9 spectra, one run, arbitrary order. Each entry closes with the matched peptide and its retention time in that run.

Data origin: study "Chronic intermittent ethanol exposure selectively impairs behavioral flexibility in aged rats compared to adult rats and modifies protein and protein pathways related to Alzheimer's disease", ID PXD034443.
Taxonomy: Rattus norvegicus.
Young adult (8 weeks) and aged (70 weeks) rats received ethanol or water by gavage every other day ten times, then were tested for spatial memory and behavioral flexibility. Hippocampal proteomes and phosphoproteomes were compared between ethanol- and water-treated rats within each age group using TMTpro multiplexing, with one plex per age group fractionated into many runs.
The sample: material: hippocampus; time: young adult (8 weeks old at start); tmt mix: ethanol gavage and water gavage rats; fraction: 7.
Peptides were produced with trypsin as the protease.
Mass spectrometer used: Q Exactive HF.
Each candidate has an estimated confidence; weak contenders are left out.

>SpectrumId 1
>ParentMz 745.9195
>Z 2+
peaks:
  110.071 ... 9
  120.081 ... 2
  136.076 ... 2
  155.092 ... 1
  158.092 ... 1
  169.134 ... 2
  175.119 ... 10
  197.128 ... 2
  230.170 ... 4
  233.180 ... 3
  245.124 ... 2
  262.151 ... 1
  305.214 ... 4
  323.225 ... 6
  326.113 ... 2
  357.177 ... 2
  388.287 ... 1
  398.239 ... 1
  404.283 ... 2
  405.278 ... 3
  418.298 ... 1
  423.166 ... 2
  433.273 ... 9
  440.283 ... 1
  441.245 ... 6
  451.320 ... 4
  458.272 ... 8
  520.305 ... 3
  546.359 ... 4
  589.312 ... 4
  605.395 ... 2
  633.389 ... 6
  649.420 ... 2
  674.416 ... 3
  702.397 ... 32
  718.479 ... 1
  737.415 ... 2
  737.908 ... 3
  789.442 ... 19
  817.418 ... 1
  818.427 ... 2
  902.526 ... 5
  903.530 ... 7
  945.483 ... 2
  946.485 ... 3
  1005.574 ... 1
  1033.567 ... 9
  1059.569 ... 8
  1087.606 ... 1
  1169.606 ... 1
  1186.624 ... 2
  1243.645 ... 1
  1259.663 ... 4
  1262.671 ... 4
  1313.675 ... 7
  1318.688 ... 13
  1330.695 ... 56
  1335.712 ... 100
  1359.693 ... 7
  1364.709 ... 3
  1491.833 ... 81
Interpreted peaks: 175.119 = y1; 262.151 = y2; 458.272 = y4; 589.312 = y5; 702.397 = y6; 817.418 = y7; 945.483 = y8; 433.273 = b1; 546.359 = b2; 674.416 = b3; 789.442 = b4; 902.526 = b5; 1033.567 = b6; 158.092 = y1-NH3; 245.124 = y2-NH3; 441.245 = y4-NH3; 405.278 = a1; 1005.574 = a6; 357.177 = int LQD; 305.214 = cleaved tag
Proposed peptides: {"[+304.2071]-QLQDLMPVSR": "secure, 99%"}
Elution time: 78.6 minutes

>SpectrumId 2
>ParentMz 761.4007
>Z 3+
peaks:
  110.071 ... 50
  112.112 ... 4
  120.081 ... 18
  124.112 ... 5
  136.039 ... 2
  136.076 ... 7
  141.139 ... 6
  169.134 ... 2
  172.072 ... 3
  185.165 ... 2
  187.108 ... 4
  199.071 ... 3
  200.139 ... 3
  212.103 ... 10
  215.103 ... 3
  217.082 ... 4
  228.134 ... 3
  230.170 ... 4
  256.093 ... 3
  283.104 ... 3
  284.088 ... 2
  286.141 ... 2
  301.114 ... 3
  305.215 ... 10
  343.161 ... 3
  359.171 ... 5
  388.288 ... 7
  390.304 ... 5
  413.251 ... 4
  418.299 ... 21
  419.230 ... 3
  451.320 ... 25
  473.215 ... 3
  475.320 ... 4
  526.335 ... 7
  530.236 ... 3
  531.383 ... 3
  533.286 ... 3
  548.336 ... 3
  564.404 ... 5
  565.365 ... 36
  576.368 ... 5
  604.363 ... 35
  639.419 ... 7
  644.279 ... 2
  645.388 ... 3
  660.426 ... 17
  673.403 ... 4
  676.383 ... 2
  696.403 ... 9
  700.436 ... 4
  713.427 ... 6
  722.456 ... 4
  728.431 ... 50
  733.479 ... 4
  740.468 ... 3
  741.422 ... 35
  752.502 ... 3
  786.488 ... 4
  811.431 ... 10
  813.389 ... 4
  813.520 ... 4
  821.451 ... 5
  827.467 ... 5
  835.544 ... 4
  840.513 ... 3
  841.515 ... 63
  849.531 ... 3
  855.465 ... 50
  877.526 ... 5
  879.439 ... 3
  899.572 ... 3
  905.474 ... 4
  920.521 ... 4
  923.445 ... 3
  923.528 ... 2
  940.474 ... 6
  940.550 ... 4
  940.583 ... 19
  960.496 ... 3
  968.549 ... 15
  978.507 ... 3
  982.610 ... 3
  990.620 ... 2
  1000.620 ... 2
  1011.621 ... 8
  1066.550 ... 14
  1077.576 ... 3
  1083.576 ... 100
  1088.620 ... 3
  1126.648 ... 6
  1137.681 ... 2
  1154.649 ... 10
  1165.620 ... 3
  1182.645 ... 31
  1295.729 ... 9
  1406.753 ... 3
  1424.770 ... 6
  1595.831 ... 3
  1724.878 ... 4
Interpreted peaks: 451.320 = y1; 696.403 = y3; 811.431 = y4; 940.474 = y5; 418.299 = b1; 565.365 = b2; 728.431 = b3; 841.515 = b4; 940.583 = b5; 1011.621 = b6; 1126.648 = b7; 548.336 = y2-NH3; 923.445 = y5-NH3; 390.304 = a1; 700.436 = a3; 813.520 = a4; 286.141 = int VAD; 120.081 = F immonium; 136.076 = Y immonium; 305.215 = cleaved tag
Proposed peptides: {"[+304.2071]-IFYLVADSEEDMNK[+304.2071]": "secure, 99%"}
Elution time: 102.1 minutes

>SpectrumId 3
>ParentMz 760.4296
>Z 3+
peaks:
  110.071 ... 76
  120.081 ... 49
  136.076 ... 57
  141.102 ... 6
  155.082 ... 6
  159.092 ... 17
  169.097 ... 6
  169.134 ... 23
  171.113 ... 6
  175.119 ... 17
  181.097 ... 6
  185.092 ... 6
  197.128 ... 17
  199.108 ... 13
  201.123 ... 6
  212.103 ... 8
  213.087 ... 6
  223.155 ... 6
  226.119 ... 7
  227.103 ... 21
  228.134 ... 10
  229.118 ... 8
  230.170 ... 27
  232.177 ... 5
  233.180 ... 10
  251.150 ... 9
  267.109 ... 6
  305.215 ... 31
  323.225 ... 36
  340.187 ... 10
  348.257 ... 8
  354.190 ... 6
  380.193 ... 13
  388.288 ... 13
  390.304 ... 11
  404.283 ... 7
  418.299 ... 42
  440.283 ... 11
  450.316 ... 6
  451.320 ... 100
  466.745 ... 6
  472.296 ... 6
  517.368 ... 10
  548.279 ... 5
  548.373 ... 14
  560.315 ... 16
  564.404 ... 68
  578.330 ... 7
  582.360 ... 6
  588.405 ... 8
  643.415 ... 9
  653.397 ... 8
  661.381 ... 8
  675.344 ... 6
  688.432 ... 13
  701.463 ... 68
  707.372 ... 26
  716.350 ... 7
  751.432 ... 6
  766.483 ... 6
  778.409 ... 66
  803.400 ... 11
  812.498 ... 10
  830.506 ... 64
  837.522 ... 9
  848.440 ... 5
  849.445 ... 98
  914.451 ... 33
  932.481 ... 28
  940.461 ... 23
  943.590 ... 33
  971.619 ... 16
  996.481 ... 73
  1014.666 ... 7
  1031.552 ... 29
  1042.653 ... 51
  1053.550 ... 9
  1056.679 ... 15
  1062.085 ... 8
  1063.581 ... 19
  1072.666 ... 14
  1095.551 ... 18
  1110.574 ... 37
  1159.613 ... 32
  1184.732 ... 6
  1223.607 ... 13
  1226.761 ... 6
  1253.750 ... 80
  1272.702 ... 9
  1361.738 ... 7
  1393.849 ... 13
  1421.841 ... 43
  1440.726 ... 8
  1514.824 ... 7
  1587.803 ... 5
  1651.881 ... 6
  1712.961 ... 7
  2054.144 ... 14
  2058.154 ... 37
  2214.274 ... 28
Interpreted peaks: 451.320 = y1; 564.404 = y2; 701.463 = y3; 830.506 = y4; 943.590 = y5; 472.296 = y5^2; 1056.679 = y6; 1184.732 = y7; 418.299 = b1; 578.330 = b2; 707.372 = b3; 778.409 = b4; 849.445 = b5; 996.481 = b6; 1095.551 = b7; 1223.607 = b8; 812.498 = y4-H2O; 560.315 = b2-H2O; 932.481 = b6-CH4SO; 1031.552 = b7-CH4SO; 1159.613 = b8-CH4SO; 1272.702 = b9-CH4SO; 1514.824 = b11-CH4SO; 1651.881 = b12-CH4SO; 390.304 = a1; 223.155 = int HL-CO; 228.134 = int VQ; 251.150 = int HL; 267.109 = int EH; 380.193 = int LEH; 110.071 = H immonium; 305.215 = cleaved tag
Proposed peptides: {"[+304.2071]-LC[+57.0215]EAAM[+15.9949]VQILEHLK[+304.2071]": "secure, 99%"}
Elution time: 91.0 minutes

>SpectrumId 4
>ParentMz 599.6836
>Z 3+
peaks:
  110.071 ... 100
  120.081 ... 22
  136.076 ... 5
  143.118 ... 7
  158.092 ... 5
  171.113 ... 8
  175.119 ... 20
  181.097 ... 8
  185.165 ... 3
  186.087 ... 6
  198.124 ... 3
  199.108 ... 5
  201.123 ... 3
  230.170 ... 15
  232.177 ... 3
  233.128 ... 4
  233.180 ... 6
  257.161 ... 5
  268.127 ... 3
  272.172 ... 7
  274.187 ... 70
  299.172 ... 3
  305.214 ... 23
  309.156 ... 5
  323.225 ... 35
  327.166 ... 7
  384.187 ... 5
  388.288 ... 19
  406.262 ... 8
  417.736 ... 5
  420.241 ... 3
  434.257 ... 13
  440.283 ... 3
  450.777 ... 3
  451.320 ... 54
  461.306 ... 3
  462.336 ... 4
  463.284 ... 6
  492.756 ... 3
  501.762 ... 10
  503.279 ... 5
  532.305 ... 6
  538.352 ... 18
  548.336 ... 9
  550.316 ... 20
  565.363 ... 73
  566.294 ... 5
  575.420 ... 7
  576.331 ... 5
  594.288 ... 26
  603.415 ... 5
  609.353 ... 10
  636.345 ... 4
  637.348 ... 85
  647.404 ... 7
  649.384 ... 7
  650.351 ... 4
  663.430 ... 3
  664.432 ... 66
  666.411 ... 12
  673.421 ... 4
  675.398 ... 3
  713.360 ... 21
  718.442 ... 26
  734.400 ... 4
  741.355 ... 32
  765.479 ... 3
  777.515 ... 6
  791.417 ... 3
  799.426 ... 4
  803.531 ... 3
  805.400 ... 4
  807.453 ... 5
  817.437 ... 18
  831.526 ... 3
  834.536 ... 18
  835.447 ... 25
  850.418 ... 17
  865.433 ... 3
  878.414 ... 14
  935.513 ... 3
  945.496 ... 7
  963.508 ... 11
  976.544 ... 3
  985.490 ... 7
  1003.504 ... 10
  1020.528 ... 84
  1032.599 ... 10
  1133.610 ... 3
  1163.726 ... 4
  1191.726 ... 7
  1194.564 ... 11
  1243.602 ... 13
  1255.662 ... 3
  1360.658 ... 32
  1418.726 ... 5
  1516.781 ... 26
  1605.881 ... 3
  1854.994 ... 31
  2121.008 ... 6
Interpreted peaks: 451.320 = y1; 565.363 = y2; 664.432 = y3; 777.515 = y4; 834.536 = y5; 406.262 = b1; 463.284 = b2; 550.316 = b3; 637.348 = b4; 734.400 = b5; 835.447 = b6; 963.508 = b7; 1020.528 = b8; 1133.610 = b9; 548.336 = y2-NH3; 647.404 = y3-NH3; 532.305 = b3-H2O; 817.437 = b6-H2O; 945.496 = b7-H2O; 1003.504 = b8-NH3; 609.353 = a4; 807.453 = a6; 935.513 = a7; 299.172 = int QGI; 309.156 = int PTQ-H2O; 327.166 = int PTQ; 384.187 = int PTQG; 305.214 = cleaved tag
Proposed peptides: {"[+304.2071]-TGSSPTQGIVNK[+304.2071]": "secure, 99%"}
Elution time: 54.3 minutes

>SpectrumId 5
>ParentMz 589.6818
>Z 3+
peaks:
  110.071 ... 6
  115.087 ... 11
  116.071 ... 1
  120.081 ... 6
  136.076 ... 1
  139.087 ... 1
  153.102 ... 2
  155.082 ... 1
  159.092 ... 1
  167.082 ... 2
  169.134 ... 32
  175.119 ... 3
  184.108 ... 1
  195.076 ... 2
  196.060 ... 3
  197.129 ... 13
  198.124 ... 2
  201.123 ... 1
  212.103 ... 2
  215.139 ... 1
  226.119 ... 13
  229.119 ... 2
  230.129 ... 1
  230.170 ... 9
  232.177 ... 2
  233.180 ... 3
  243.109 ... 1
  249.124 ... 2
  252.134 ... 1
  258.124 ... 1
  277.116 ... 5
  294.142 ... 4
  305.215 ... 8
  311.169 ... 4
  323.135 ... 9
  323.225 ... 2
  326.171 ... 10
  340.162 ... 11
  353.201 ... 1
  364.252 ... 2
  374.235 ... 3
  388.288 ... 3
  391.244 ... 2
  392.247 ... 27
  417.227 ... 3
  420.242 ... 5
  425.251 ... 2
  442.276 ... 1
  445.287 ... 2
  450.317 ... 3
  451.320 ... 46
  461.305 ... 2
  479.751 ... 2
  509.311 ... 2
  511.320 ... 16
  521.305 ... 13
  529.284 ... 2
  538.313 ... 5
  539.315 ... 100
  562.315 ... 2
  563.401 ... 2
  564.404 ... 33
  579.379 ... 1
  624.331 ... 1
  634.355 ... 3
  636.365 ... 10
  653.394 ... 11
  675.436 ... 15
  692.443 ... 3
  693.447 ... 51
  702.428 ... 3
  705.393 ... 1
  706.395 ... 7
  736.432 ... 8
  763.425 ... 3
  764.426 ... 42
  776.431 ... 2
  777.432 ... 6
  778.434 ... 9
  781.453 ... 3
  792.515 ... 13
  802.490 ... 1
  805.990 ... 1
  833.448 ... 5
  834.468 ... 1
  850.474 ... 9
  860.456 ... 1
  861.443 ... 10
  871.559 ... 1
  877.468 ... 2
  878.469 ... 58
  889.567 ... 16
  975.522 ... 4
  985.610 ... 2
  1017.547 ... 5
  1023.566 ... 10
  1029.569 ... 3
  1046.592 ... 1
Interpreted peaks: 451.320 = y1; 564.404 = y2; 693.447 = y3; 792.515 = y4; 889.567 = y5; 445.287 = y5^2; 392.247 = b1; 539.315 = b2; 636.365 = b3; 764.426 = b4; 878.469 = b5; 975.522 = b6; 675.436 = y3-H2O; 871.559 = y5-H2O; 521.305 = b2-H2O; 860.456 = b5-H2O; 861.443 = b5-NH3; 364.252 = a1; 511.320 = a2; 736.432 = a4; 850.474 = a5; 169.134 = int PV-CO; 184.108 = int NP-CO; 197.129 = int PV; 198.124 = int PQ-CO; 201.123 = int VE-CO; 212.103 = int NP; 226.119 = int PQ; 229.119 = int VE; 243.109 = int QN; 311.169 = int NPV; 326.171 = int PVE; 340.162 = int PQN; 120.081 = F immonium; 305.215 = cleaved tag
Proposed peptides: {"[+304.2071]-SFPQNPVELK[+304.2071]": "secure, 99%"}
Elution time: 79.0 minutes

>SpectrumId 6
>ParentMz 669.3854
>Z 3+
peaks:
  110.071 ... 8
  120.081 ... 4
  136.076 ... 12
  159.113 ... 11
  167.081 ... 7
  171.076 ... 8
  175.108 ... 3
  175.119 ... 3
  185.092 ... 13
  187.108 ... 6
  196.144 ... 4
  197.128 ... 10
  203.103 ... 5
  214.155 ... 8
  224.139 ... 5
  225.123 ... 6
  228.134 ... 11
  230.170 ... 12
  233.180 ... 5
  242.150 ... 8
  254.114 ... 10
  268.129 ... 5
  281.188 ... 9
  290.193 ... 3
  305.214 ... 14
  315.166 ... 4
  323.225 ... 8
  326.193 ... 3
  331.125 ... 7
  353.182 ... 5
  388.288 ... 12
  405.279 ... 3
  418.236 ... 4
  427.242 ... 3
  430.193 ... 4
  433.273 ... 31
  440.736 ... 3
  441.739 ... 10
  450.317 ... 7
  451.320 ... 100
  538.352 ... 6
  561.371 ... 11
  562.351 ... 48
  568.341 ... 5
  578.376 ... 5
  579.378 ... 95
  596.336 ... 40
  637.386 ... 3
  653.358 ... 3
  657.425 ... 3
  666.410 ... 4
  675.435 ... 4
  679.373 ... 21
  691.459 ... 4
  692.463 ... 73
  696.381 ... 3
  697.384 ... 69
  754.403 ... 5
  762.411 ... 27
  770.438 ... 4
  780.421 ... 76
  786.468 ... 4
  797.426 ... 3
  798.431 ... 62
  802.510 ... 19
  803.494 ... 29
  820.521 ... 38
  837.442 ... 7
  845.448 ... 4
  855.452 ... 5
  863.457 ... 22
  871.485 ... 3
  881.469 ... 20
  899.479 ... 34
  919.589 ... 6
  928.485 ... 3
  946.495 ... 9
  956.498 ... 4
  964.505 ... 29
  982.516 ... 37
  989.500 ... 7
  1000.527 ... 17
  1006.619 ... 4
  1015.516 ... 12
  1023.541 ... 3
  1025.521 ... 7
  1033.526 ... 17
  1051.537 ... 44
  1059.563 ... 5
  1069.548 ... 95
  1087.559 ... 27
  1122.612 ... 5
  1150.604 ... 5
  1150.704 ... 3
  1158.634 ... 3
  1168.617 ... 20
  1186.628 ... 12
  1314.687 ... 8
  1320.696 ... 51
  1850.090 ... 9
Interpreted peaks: 451.320 = y1; 579.378 = y2; 290.193 = y2^2; 692.463 = y3; 820.521 = y4; 919.589 = y5; 1006.619 = y6; 433.273 = b1; 596.336 = b2; 697.384 = b3; 798.431 = b4; 899.479 = b5; 1000.527 = b6; 1087.559 = b7; 1186.628 = b8; 1314.687 = b9; 561.371 = y2-H2O; 562.351 = y2-NH3; 675.435 = y3-NH3; 802.510 = y4-H2O; 803.494 = y4-NH3; 679.373 = b3-H2O; 780.421 = b4-H2O; 881.469 = b5-H2O; 982.516 = b6-H2O; 1069.548 = b7-H2O; 1168.617 = b8-H2O; 405.279 = a1; 568.341 = a2; 770.438 = a4; 871.485 = a5; 1059.563 = a7; 1158.634 = a8; 159.113 = int SV-CO; 175.108 = int TT-CO; 185.092 = int TT-H2O; 187.108 = int SV; 203.103 = int TT; 214.155 = int QL-CO; 228.134 = int VQ; 242.150 = int QL; 315.166 = int SVQ; 136.076 = Y immonium; 305.214 = cleaved tag
Proposed peptides: {"[+304.2071]-QYTTTTSVQLQK[+304.2071]": "secure, 99%"}
Elution time: 63.3 minutes

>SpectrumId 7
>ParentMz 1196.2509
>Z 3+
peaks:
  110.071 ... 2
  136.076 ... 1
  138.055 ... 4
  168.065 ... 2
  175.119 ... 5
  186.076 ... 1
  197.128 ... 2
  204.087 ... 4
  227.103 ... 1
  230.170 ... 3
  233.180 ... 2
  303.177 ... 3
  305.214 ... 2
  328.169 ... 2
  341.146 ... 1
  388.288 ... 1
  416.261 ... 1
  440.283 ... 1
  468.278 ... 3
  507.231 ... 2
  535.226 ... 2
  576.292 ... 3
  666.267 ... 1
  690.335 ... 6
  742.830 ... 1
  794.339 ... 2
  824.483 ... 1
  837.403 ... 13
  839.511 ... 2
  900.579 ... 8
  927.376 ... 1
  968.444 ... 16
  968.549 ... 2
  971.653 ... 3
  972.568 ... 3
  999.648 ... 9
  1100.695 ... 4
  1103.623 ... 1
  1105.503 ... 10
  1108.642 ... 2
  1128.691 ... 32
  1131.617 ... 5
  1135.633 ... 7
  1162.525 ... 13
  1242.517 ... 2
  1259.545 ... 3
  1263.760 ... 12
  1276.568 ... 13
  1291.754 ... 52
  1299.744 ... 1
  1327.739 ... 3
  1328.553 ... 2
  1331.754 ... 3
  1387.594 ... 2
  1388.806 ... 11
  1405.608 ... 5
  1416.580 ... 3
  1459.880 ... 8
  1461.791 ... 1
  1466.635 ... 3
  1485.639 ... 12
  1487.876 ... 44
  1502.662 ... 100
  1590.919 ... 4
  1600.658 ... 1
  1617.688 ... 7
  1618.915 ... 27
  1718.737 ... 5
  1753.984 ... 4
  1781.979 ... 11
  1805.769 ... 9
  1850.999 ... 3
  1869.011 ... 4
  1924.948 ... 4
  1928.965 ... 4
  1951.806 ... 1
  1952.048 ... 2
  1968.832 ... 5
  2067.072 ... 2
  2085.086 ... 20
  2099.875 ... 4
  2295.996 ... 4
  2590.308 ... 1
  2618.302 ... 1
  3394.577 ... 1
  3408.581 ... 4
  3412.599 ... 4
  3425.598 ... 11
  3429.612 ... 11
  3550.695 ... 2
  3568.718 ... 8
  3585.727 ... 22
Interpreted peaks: 175.119 = y1; 303.177 = y2; 416.261 = y3; 576.292 = y4; 690.335 = y5; 837.403 = y6; 968.444 = y7; 1105.503 = y8; 1162.525 = y9; 1276.568 = y10; 1405.608 = y11; 1502.662 = y12; 1617.688 = y13; 1718.737 = y14; 1805.769 = y15; 1968.832 = y16; 2099.875 = y17; 2295.996 = y19; 468.278 = b1; 900.579 = b2; 999.648 = b3; 1128.691 = b4; 1291.754 = b5; 1388.806 = b6; 1487.876 = b7; 1618.915 = b8; 1781.979 = b9; 1869.011 = b10; 2085.086 = b12; 1259.545 = y10-NH3; 1387.594 = y11-H2O; 1485.639 = y12-NH3; 742.830 = y12-H2O^2; 1600.658 = y13-NH3; 1951.806 = y16-NH3; 1850.999 = b10-H2O; 1952.048 = b11-H2O; 2067.072 = b12-H2O; 440.283 = a1; 971.653 = a3; 1100.695 = a4; 1263.760 = a5; 1459.880 = a7; 1590.919 = a8; 1753.984 = a9; 197.128 = int PV; 227.103 = int PE; 328.169 = int PVM; 341.146 = int PEN; 535.226 = int PENGH; 666.267 = int PENGHM; 824.483 = int K[+304.2071]VEY; 110.071 = H immonium; 136.076 = Y immonium; 305.214 = cleaved tag
Proposed peptides: {"[+304.2071]-YK[+304.2071]VEYPVMYSTDPENGHMFNC[+57.0215]IQR": "secure, 99%"}
Elution time: 78.7 minutes

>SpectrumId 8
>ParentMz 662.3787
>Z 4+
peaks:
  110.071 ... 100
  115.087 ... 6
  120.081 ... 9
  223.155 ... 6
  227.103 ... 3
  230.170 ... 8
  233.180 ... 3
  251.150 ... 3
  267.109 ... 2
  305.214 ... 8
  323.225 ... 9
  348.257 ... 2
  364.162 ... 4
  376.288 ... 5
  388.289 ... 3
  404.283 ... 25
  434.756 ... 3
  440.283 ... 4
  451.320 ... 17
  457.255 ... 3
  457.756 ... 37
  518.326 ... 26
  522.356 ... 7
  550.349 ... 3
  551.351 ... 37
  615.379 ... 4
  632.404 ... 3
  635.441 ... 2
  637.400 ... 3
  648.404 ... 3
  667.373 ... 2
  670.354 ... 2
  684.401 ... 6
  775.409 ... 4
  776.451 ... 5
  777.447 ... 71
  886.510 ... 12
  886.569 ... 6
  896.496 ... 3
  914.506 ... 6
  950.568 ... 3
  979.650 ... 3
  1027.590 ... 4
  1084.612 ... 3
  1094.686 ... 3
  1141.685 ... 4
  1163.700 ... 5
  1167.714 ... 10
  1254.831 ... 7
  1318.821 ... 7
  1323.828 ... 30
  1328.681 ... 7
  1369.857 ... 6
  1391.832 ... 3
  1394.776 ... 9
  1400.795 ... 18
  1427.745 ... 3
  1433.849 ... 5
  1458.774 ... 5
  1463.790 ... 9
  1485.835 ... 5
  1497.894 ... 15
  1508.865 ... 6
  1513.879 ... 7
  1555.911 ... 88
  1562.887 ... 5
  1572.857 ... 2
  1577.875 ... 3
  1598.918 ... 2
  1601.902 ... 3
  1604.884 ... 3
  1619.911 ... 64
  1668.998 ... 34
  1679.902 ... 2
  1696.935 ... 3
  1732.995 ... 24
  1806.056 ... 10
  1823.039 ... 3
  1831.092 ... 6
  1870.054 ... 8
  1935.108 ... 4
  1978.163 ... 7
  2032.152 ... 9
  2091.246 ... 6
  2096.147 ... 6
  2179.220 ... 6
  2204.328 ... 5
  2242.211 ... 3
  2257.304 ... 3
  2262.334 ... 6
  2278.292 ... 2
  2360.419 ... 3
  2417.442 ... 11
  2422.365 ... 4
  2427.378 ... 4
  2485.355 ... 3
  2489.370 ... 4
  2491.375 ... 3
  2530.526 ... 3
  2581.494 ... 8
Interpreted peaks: 451.320 = y1; 522.356 = y2; 635.441 = y3; 950.568 = y6; 1318.821 = y9; 1433.849 = y10; 1562.887 = y11; 1619.911 = y12; 1732.995 = y13; 1870.054 = y14; 2096.147 = y16; 404.283 = b1; 551.351 = b2; 648.404 = b3; 777.447 = b4; 914.506 = b5; 457.756 = b5^2; 1027.590 = b6; 1084.612 = b7; 1328.681 = b9; 1427.745 = b10; 1696.935 = b12; 886.569 = y6-CH4SO; 1369.857 = y10-CH4SO; 1555.911 = y12-CH4SO; 1601.902 = y12-H2O; 1668.998 = y13-CH4SO; 1806.056 = y14-CH4SO; 1935.108 = y15-CH4SO; 2032.152 = y16-CH4SO; 2179.220 = y17-CH4SO; 896.496 = b5-H2O; 1679.902 = b12-NH3; 376.288 = a1; 886.510 = a5; 223.155 = int HI-CO; 227.103 = int PE; 251.150 = int HI; 267.109 = int EH; 364.162 = int PEH; 110.071 = H immonium; 120.081 = F immonium; 305.214 = cleaved tag
Proposed peptides: {"[+304.2071]-VFPEHIGEDVLRPAM[+15.9949]LAK[+304.2071]": "secure, 99%"}
Elution time: 82.9 minutes

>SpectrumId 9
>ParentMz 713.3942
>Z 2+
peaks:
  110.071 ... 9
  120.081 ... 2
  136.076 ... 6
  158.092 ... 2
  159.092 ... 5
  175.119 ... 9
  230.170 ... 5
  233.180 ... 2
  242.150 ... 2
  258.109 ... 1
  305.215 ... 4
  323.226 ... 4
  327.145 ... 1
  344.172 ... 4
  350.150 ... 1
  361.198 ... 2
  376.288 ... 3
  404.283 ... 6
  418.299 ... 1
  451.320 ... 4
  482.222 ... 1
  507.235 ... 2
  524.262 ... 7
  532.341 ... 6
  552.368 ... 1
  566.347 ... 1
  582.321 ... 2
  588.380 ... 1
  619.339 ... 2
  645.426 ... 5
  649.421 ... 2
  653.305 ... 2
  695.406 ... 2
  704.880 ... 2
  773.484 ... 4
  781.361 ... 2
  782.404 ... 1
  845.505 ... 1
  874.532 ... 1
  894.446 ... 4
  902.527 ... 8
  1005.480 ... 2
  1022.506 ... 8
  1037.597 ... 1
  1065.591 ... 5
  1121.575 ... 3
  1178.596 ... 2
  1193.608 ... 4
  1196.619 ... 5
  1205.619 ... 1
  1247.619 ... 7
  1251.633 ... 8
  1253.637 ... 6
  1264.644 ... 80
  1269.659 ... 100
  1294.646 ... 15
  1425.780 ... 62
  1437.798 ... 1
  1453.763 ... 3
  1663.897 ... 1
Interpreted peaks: 175.119 = y1; 361.198 = y2; 524.262 = y3; 653.305 = y4; 781.361 = y5; 894.446 = y6; 1022.506 = y7; 404.283 = b1; 532.341 = b2; 645.426 = b3; 773.484 = b4; 902.527 = b5; 1065.591 = b6; 158.092 = y1-NH3; 344.172 = y2-NH3; 507.235 = y3-NH3; 1005.480 = y7-NH3; 376.288 = a1; 874.532 = a5; 1037.597 = a6; 704.880 = prec-NH3^2; 1425.780 = prec; 136.076 = Y immonium; 159.092 = W immonium; 305.215 = cleaved tag
Proposed peptides: {"[+304.2071]-VQLQEYWR": "secure, 99%"}
Elution time: 77.2 minutes